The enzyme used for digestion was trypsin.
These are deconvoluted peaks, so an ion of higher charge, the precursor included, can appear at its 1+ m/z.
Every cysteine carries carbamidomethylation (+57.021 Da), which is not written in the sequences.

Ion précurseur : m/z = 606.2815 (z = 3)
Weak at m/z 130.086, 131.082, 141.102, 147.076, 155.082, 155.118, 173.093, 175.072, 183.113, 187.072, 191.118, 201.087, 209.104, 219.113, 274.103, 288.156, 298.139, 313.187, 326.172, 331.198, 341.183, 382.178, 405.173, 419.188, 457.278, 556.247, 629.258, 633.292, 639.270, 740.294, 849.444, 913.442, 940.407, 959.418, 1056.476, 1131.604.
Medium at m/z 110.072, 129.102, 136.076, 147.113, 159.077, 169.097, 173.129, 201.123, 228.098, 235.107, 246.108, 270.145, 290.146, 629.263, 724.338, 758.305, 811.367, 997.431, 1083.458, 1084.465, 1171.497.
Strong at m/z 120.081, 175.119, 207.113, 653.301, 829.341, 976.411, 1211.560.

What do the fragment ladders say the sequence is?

Converting the precursor at m/z 606.2815 (3+) to neutral mass gives 1815.823 Da.

The y series is read from the C-terminus and starts from water plus a proton (19.018):
y1 175.119: +156.101 = R
y2 290.146: +115.027 = D
y3 419.188: +129.042 = E
y4 556.247: +137.059 = H
y5 653.301: +97.054 = P
y6 724.338: +71.037 = A
y7 811.367: +87.029 = S
y8 940.407: +129.040 = E
y9 997.431: +57.024 = G
y10 1084.465: +87.034 = S
y11 1171.497: +87.032 = S
What is left from the last y ion to MH+: 645.33 = a gap of unknown composition

b series, reading in from the N-terminus, initial value a proton (1.007):
b2 159.077: +158.070 = a gap consistent with A + S, or G + T
b3 246.108: +87.031 = S

The complement of y 1171.497 lies 400.23 from b 246.108: a gap of unknown composition

These singly charged ions give only part of the sequence: [158.070]S[400.23]SSGESAPHEDR.

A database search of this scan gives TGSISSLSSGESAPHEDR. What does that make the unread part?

TG weighs 158.069, for the gap of 158.070.
ISSL weighs 400.232, for the gap of 400.23.
The whole peptide comes to 1815.823 Da, against 1815.823 measured.

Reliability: 0.99
Ions assigned: 175.12 (y1 +R), 290.15 (y2 +D), 419.19 (y3 +E), 556.25 (y4 +H), 653.30 (y5 +P), 724.34 (y6 +A), 811.37 (y7 +S), 940.41 (y8 +E), 997.43 (y9 +G), 1084.47 (y10 +S), 1171.50 (y11 +S), 159.08 (b2 +TG), 246.11 (b3 +S), 228.10 (b3-H2O), 341.18 (b4-H2O), 131.08 (a2), 270.15 (int. SIS-H2O), 274.10 (int. SGE), 288.16 (int. SIS), 110.07 (imm(H))